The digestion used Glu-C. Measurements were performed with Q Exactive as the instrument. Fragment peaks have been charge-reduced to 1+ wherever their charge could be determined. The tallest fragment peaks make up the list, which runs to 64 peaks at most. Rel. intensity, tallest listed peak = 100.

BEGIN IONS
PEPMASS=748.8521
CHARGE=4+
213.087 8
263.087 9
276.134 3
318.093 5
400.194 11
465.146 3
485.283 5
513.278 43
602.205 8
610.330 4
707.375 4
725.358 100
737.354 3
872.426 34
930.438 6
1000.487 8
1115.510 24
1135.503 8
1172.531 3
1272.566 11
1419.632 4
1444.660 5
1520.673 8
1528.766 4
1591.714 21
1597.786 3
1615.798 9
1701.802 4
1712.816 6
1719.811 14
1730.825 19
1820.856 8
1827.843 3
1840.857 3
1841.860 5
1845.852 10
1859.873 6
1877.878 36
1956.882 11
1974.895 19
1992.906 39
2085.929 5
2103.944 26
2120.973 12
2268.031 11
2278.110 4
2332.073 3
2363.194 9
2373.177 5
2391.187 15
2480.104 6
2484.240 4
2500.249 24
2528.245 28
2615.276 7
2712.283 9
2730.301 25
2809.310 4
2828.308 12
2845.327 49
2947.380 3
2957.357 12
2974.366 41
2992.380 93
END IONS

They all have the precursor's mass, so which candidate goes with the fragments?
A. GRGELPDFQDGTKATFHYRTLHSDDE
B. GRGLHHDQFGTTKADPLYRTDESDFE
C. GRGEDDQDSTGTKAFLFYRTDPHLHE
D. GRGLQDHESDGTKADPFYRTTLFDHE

The answer is GRGELPDFQDGTKATFHYRTLHSDDE, option A. b and y ions matched in the spectrum: 29 for A, 1 for B, 2 for C and 3 for D.

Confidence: 0.98
Fragment matches: 263.087: y2 | 465.146: y4 | 602.205: y5 | 1135.503: y9 | 1272.566: y10 | 1419.632: y11 | 1520.673: y12 | 1591.714: y13 | 1719.811: y14 | 1820.856: y15 | 1877.878: y16 | 1992.906: y17 | 2120.973: y18 | 2268.031: y19 | 2480.104: y21 | 400.194: b4 | 513.278: b5 | 610.330: b6 | 725.358: b7 | 872.426: b8 | 1000.487: b9 | 1115.510: b10 | 1172.531: b11 | 2278.110: b20 | 2391.187: b21 | 2528.245: b22 | 2615.276: b23 | 2730.301: b24 | 2845.327: b25 | 1701.802: y14-18 | 1859.873: y16-18 | 930.438: y16-18^2+ | 1974.895: y17-18 | 2103.944: y18-17 | 1840.857: b17-17 | 2373.177: b21-18 | 2712.283: b24-18 | 2828.308: b25-17 | 485.283: a5 | 2363.194: a21 | 2500.249: a22 | 2992.380: prec | 213.087: int PD | 276.134: int FQ | 318.093: int SDD | 1841.860: b17-17 iso1